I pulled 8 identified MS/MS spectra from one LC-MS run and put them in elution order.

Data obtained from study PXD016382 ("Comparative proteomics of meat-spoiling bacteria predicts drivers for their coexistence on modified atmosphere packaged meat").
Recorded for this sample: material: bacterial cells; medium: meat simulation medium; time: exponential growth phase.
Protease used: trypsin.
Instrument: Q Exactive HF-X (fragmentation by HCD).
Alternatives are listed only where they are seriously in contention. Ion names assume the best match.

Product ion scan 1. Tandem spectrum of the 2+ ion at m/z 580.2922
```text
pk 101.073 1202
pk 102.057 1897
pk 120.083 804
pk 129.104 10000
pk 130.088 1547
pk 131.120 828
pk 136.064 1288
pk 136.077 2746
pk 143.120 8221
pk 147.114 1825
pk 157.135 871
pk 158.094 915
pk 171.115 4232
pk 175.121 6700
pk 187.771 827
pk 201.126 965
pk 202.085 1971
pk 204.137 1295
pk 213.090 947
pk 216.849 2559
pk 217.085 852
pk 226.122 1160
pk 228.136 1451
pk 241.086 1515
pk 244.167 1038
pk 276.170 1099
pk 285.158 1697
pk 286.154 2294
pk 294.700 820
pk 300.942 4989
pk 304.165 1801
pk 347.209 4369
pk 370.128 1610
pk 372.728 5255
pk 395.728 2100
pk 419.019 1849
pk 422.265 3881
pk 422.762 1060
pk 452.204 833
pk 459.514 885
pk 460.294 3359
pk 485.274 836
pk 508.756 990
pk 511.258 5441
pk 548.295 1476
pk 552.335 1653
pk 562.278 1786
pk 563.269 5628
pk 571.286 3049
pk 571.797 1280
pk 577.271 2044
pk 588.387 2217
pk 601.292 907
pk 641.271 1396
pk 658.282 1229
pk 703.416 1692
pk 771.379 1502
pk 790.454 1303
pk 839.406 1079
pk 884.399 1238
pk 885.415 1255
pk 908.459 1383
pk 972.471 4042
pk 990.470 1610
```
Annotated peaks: 175.12 [y1]; 276.17 [y2]; 347.21 [y3]; 460.29 [y4]; 588.39 [y5]; 294.70 [y5++]; 703.42 [y6]; 790.45 [y7]; 395.73 [y7++]; 241.09 [b2]; 370.13 [b3]; 884.40 [b8]; 158.09 [y1-NH3]; 213.09 [a2]; 571.29 [precursor-H2O++]; 101.07 [Q immonium]; 102.06 [E immonium]
Best candidate: [Gln->pyro-Glu]-QEESDKLATR
Chance of being right: 99%
Next best: none
Bonds covered: 8 of 9

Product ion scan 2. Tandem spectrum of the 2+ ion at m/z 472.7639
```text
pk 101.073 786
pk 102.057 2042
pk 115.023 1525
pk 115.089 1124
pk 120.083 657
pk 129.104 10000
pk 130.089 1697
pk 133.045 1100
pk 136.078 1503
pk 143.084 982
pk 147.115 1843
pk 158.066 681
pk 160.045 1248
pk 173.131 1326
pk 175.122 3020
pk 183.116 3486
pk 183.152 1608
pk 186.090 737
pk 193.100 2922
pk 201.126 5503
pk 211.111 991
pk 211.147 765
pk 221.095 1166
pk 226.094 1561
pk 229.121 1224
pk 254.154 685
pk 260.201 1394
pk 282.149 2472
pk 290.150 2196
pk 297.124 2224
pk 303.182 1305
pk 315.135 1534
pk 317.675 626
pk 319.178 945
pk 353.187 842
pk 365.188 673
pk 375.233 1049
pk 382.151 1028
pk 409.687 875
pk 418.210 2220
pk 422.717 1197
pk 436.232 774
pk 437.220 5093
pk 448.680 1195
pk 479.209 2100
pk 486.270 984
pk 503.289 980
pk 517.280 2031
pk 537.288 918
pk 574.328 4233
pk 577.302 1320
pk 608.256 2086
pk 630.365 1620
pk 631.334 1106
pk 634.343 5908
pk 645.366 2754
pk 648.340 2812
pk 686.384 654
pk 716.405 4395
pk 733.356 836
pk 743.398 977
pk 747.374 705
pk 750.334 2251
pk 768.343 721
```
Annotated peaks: 147.12 [y1]; 260.20 [y2]; 375.23 [y3]; 503.29 [y4]; 574.33 [y5]; 645.37 [y6]; 716.41 [y7]; 229.12 [b2]; 129.10 [y1-H2O]; 130.09 [y1-NH3]; 211.11 [b2-H2O]; 282.15 [b3-H2O]; 353.19 [b4-H2O]; 102.06 [a1]; 201.13 [a2]; 315.14 [int(AQD)]; 101.07 [Q immonium]
Best candidate: EVAAAQDIK
Chance of being right: 99%
Next best: none
Bonds covered: 7 of 8

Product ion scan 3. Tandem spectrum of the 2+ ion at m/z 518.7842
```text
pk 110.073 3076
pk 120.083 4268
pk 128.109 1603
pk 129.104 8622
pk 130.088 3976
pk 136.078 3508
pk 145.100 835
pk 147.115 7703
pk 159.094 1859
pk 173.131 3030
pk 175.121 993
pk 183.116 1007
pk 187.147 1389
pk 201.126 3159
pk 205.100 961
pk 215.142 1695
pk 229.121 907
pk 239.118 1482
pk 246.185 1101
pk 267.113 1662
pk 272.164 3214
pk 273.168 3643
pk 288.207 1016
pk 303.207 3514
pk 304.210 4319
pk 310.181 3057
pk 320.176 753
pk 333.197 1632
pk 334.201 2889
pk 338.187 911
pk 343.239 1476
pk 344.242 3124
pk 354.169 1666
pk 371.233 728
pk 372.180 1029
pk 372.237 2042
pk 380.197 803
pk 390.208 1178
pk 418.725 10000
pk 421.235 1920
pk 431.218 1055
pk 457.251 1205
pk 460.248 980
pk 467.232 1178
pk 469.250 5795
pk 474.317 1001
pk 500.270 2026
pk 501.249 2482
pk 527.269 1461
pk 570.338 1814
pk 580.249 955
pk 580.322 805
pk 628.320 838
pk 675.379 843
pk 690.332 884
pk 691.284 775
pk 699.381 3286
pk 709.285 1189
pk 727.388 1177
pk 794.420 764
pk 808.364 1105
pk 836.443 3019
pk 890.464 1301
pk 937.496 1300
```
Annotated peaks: 147.12 [y1]; 310.18 [y2]; 457.25 [y3]; 570.34 [y4]; 699.38 [y5]; 836.44 [y6]; 418.73 [y6++]; 937.50 [y7]; 469.25 [y7++]; 201.13 [b2]; 338.19 [b3]; 467.23 [b4]; 580.32 [b5]; 727.39 [b6]; 129.10 [y1-H2O]; 130.09 [y1-NH3]; 460.25 [y7-H2O++]; 183.12 [b2-H2O]; 320.18 [b3-H2O]; 173.13 [a2]; 239.12 [int(TH)]; 267.11 [int(HE)]; 380.20 [int(HEL)]; 390.21 [int(ELF)]; 527.27 [int(HELF)]; 110.07 [H immonium]; 120.08 [F immonium]; 136.08 [Y immonium]
Best candidate: VTHELFYK
Chance of being right: 99%
Next best: none
Bonds covered: 7 of 7

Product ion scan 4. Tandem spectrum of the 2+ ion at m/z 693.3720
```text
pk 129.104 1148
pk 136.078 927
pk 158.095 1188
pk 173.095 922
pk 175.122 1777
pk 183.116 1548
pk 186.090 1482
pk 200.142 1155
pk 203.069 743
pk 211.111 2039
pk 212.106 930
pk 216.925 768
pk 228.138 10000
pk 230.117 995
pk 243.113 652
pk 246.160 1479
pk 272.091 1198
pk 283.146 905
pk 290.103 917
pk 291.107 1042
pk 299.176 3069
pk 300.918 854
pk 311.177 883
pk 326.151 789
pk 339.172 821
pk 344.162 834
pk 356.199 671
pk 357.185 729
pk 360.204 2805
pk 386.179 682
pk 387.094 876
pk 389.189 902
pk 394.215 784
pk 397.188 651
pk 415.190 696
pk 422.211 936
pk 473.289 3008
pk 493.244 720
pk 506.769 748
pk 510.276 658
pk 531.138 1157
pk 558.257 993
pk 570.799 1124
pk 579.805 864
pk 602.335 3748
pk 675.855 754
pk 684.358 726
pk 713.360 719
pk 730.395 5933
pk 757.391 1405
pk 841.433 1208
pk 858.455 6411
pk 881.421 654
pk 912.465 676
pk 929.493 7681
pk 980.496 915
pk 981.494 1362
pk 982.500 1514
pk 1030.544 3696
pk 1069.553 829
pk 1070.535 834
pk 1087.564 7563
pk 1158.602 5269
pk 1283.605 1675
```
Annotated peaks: 175.12 [y1]; 246.16 [y2]; 360.20 [y3]; 473.29 [y4]; 602.34 [y5]; 730.40 [y6]; 858.46 [y7]; 929.49 [y8]; 1030.54 [y9]; 1087.56 [y10]; 1158.60 [y11]; 579.81 [y11++]; 228.14 [b2]; 299.18 [b3]; 356.20 [b4]; 158.10 [y1-NH3]; 357.19 [y6-NH3++]; 841.43 [y7-NH3]; 912.47 [y8-NH3]; 506.77 [y9-H2O++]; 1069.55 [y10-H2O]; 1070.54 [y10-NH3]; 570.80 [y11-H2O++]; 211.11 [b2-NH3]; 339.17 [b4-NH3]; 510.28 [b6-H2O]; 200.14 [a2]; 173.10 [int(TA)]; 186.09 [int(NA)]; 212.11 [int(AGT-H2O)]; 230.12 [int(AGT)]; 243.11 [int(NAG)]; 344.16 [int(NAGT)]
Best candidate: LNAGTAQQELNAR
Chance of being right: 99%
Next best: none
Bonds covered: 11 of 12

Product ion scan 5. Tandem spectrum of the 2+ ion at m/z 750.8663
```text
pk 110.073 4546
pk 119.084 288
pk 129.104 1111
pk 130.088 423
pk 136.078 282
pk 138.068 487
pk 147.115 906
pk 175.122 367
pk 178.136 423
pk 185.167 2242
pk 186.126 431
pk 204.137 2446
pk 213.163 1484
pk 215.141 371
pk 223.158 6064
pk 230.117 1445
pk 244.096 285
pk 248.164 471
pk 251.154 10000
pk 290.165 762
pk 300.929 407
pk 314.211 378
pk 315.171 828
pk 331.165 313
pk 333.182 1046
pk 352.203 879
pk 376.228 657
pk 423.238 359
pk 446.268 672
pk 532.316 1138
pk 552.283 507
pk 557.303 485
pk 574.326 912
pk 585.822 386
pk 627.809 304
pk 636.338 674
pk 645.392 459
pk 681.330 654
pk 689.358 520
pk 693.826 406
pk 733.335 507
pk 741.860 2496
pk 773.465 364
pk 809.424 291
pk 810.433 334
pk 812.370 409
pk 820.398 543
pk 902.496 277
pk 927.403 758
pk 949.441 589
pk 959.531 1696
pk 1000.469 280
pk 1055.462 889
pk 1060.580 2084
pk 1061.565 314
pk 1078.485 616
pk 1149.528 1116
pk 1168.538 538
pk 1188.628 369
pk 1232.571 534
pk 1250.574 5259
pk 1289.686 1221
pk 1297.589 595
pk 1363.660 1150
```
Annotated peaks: 147.12 [y1]; 204.14 [y2]; 333.18 [y3]; 446.27 [y4]; 574.33 [y5]; 689.36 [y6]; 820.40 [y7]; 949.44 [y8]; 1078.49 [y9]; 1149.53 [y10]; 1250.57 [y11]; 1363.66 [y12]; 251.15 [b2]; 352.20 [b3]; 423.24 [b4]; 552.28 [b5]; 681.33 [b6]; 812.37 [b7]; 927.40 [b8]; 1055.46 [b9]; 1168.54 [b10]; 1297.59 [b11]; 129.10 [y1-H2O]; 130.09 [y1-NH3]; 186.13 [y2-H2O]; 315.17 [y3-H2O]; 557.30 [y5-NH3]; 1232.57 [y11-H2O]; 223.16 [a2]; 741.86 [precursor-H2O++]; 215.14 [int(LT)]; 244.10 [int(DQ)]; 110.07 [H immonium]
Best candidate: HLTAEEMDQLEGK
Chance of being right: 99%
Next best: none
Bonds covered: 12 of 12
Another precursor seems to contribute: VITQTGEQLGVQTK (2+, m/z 751.42): 213.16 [b2]; 248.16 [y2]; 314.21 [b3]; 376.23 [y3]; 532.32 [y5]; 773.47 [y7]; 959.53 [y9]; 1060.58 [y10]; 1289.69 [y12]

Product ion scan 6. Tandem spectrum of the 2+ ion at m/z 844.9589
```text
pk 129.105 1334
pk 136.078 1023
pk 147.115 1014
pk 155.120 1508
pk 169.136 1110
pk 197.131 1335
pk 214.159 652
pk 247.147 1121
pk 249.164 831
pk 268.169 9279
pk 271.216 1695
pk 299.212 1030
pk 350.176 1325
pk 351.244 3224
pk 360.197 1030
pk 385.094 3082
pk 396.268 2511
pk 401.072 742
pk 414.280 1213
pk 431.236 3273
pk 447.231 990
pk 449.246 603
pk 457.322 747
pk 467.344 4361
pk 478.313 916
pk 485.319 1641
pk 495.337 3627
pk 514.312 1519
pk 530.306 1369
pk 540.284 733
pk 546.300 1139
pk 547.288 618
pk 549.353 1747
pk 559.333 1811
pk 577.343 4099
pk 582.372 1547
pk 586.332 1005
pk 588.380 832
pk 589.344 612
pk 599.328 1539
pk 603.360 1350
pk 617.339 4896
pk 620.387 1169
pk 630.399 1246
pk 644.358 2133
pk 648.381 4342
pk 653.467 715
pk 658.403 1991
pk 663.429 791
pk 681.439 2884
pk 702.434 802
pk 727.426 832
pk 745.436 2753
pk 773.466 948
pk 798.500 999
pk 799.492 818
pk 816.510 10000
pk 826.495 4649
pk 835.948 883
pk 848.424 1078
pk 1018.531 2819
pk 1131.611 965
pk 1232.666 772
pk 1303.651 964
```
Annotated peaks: 147.12 [y1]; 547.29 [y5]; 848.42 [y8]; 1018.53 [y10]; 1131.61 [y11]; 1232.67 [y12]; 129.11 [y1-H2O]; 197.13 [b2-H2O]; 540.28 [b6-H2O]; 835.95 [precursor-H2O++]
Best candidate: LTGGQTIGLTAEQSANK
Chance of being right: 90%
Next best: none
Bonds covered: 6 of 16

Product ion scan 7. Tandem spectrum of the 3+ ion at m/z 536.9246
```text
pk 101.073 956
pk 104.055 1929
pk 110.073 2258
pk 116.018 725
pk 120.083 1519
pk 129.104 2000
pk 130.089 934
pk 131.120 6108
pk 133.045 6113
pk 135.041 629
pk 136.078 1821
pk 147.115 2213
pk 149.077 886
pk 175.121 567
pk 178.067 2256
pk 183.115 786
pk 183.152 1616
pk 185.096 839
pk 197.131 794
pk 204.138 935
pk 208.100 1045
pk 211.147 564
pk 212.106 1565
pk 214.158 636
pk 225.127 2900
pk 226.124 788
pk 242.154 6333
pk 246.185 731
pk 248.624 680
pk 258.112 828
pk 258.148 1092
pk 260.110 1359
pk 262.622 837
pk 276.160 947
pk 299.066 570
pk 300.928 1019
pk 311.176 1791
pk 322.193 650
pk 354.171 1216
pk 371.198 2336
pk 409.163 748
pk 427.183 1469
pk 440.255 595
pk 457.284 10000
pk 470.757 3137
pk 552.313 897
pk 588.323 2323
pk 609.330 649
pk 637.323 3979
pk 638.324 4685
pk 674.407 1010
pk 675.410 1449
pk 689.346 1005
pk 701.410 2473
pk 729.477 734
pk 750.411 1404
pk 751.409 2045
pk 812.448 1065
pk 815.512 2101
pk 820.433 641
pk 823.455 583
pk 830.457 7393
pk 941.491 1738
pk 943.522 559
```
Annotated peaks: 147.12 [y1]; 276.16 [y2]; 552.31 [y4]; 609.33 [y10++]; 689.35 [y11++]; 129.10 [y1-H2O]; 130.09 [y1-NH3]; 258.15 [y2-H2O]; 110.07 [H immonium]; 133.05 [C(cam) immonium]; 136.08 [Y immonium]
Best candidate: AC[Carbamidomethyl]C[Carbamidomethyl]AHC[Carbamidomethyl]ALIYLEK
Chance of being right: 90%
Next best: none
Bonds covered: 5 of 12
Another precursor seems to contribute: LQELMPNVK (2+, m/z 536.31): 242.15 [b2]; 246.19 [y2]; 371.20 [b3]; 457.28 [y4]; 588.32 [y5]; 701.41 [y6]; 830.46 [y7]

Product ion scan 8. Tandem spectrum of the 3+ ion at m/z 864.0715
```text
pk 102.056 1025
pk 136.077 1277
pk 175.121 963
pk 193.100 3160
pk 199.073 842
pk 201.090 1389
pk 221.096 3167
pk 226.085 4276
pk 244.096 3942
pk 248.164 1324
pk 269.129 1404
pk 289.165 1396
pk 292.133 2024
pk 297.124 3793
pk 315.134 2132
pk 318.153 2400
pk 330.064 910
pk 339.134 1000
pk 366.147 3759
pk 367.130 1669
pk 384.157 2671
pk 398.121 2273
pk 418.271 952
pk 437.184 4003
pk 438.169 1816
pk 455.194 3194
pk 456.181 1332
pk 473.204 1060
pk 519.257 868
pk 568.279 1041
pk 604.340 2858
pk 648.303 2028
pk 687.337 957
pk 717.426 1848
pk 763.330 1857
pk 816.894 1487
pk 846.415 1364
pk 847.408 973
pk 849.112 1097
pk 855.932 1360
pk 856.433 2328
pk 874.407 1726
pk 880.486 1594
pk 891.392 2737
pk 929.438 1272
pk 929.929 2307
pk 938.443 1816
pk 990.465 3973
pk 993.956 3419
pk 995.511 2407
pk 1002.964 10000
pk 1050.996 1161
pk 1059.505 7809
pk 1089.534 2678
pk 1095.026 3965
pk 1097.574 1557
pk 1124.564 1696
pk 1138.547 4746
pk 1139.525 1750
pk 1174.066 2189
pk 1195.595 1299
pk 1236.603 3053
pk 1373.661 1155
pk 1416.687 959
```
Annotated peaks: 175.12 [y1]; 289.17 [y2]; 519.26 [y4]; 648.30 [y5]; 763.33 [y6]; 891.39 [y7]; 990.47 [y8]; 1089.53 [y9]; 1236.60 [y10]; 1373.66 [y11]; 687.34 [y11++]; 816.89 [y14++]; 874.41 [y15++]; 938.44 [y16++]; 1002.96 [y17++]; 1059.51 [y18++]; 1095.03 [y19++]; 1138.55 [y20++]; 1174.07 [y21++]; 244.10 [b2]; 315.13 [b3]; 473.20 [b5]; 929.44 [y16-H2O++]; 929.93 [y16-NH3++]; 993.96 [y17-H2O++]; 1051.00 [y18-NH3++]; 226.09 [b2-H2O]; 297.12 [b3-H2O]; 384.16 [b4-H2O]; 455.19 [b5-H2O]; 456.18 [b5-NH3]; 568.28 [b6-H2O]; 102.06 [a1]
Best candidate: ENASAIEQDSATHFVVQDETENR
Chance of being right: 99%
Next best: none
Bonds covered: 18 of 22